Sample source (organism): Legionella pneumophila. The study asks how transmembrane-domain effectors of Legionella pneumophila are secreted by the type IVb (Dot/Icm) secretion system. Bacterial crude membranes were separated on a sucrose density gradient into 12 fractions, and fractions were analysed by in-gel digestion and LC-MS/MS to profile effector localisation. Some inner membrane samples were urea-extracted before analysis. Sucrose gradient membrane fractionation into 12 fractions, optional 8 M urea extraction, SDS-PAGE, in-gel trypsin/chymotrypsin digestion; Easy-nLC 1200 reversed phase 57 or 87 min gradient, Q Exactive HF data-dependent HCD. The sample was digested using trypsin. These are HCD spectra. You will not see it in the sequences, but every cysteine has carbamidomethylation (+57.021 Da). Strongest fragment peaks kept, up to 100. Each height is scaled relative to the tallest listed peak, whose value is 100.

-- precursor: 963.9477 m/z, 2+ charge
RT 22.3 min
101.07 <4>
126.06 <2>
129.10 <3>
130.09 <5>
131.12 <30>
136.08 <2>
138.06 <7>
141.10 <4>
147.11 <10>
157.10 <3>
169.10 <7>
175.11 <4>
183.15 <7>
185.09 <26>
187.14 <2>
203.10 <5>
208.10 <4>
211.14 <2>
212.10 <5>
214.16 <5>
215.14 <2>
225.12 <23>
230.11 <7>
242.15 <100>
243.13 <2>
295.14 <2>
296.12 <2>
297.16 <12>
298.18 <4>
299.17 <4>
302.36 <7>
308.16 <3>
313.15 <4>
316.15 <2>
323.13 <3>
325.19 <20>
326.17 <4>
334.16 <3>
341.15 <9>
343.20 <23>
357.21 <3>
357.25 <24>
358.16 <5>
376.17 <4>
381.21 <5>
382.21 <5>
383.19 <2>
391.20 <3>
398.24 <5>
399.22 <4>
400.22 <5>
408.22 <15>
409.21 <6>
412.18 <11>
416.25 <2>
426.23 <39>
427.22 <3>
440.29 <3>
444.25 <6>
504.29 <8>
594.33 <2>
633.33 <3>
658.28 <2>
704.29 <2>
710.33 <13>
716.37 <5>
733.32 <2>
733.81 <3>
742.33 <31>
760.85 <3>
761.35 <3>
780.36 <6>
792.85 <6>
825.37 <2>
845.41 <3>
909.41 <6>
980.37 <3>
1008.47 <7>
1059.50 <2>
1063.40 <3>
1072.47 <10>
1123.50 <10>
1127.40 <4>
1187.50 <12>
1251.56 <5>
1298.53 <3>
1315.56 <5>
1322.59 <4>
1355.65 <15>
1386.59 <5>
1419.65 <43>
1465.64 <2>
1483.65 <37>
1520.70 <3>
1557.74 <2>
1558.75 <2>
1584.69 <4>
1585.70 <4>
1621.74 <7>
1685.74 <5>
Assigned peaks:
mz,ion
101.07,imm Q
129.10,y1-H2O+
130.09,y1-NH3+
136.08,imm Y
141.10,int PA-CO
147.11,y1+
169.10,int PA
175.11,int TT-CO
183.15,int PI-CO
185.09,int TT-H2O
203.10,int TT
211.14,int PI
212.10,int QT-H2O
214.16,a2+
225.12,b2-NH3+
230.11,int QT
242.15,b2+
297.16,int PAQ
325.19,b3-H2O+
326.17,b3-NH3+
343.20,b3+
357.25,y3+
412.18,int PAQD
416.25,a4+
426.23,b4-H2O+
427.22,b4-NH3+
440.29,y4-CH4SO+
444.25,b4+
504.29,y4+
594.33,b6-H2O+
633.33,y5+
658.28,y10++
704.29,int PAQDYE
710.33,y12-CH4SO++
716.37,y6-CH4SO+
733.32,y12-H2O++
733.81,y12-NH3++
742.33,y12++
760.85,y13-CH4SO++
761.35,y13-CH4SO++ iso1
780.36,y6+
792.85,y13++
845.41,y7-CH4SO+
909.41,y7+
1008.47,y8-CH4SO+
1072.47,y8+
1123.50,y9-CH4SO+
1187.50,y9+
1251.56,y10-CH4SO+
1298.53,y10-NH3+
1315.56,y10+
1322.59,y11-CH4SO+
1386.59,y11+
1419.65,y12-CH4SO+
1465.64,y12-H2O+
1483.65,y12+
1520.70,y13-CH4SO+
1584.69,y13+
1585.70,y13+ iso1
1621.74,y14-CH4SO+
1685.74,y14+
Call: LQTTPAQDYEM[Oxidation]EM[Oxidation]PIK
Conf.: 0.99
Elemental formula: C82H131N19O30S2
Monoisotopic mass: 1925.8751 Da
Precursor error: +3.0 ppm
Matched intensity: 77%
Cleavages seen: 13 of 15
Precursor neutral mass: 1925.881 Da
Stretches of unproven order: L1-Q2, P14-I15